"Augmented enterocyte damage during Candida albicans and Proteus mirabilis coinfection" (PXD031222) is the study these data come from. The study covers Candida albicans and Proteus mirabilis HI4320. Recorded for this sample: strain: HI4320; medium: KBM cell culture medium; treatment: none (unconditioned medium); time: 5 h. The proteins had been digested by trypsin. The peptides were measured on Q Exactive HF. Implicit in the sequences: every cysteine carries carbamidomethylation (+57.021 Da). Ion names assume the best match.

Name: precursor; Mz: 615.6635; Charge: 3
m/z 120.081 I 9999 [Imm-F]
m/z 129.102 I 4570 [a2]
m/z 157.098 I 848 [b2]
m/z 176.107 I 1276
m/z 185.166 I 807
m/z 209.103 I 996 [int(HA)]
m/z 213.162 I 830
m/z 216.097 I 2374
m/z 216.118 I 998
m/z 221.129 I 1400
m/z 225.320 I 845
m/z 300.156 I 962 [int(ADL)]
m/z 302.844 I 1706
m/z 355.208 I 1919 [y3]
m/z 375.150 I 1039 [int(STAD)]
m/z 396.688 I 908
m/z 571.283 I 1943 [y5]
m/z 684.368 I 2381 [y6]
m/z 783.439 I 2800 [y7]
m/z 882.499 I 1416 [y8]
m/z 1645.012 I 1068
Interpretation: GVFTSTADLAVVISEHAK
Assignment confidence: high, 90%
Competing matches: n/a
PTMs: none
Precursor error: +0.4 ppm
Matched intensity: 70%
Backbone bonds with an ion: 6 of 17
Order not shown by the fragments: G1-V2, F3-A10, S14-E15, H16-K18